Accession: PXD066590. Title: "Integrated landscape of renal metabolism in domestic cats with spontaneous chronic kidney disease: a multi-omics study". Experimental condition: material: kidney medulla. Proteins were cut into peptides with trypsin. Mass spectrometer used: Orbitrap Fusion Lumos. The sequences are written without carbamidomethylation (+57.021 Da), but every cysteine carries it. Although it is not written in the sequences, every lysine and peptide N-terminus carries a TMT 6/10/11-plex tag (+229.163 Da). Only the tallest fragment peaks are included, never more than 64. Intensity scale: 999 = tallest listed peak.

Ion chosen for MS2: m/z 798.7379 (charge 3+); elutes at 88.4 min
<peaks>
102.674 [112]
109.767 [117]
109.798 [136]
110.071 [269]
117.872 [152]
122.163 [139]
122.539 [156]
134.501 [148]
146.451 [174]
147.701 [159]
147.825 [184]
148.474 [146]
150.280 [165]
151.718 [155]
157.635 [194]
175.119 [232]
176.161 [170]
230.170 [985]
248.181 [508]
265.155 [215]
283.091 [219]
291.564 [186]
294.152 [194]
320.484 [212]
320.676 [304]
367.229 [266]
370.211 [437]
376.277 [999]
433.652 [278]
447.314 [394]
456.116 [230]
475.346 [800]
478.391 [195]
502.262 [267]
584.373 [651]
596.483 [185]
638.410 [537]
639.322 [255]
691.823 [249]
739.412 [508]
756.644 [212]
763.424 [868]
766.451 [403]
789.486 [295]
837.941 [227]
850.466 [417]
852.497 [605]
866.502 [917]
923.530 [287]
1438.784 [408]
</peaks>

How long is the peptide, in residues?
It has 16 residues.

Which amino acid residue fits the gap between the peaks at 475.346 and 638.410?
Delta = 163.064; match: tyrosine (Y) (residue mass 163.063).

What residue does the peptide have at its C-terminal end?
It is lysine (K).

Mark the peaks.
110.07 is H immonium, 230.17 is intact tag, 320.68 is b3^2+, 367.23 is b1, 370.21 is b4^2+, 376.28 is y1, 475.35 is y2, 638.41 is y3, 691.82 is b10-17^2+, 739.41 is b4, 852.50 is b5, 866.50 is y5, 923.53 is b6

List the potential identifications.
HLCVLASNCDEPMYVK
Match probability: 99%

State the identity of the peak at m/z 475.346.
Ion: y2. m/z: 475.346. Corresponds to the last 2 residues (VK), charge 1+.

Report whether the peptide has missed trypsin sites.
No missed cleavages.

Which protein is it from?
40S ribosomal protein S12 (RPS12, A0ABI7X6L4), residues 53 to 68.

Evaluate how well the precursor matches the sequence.
The calculated m/z is 798.7389, so the error is -1.2 ppm.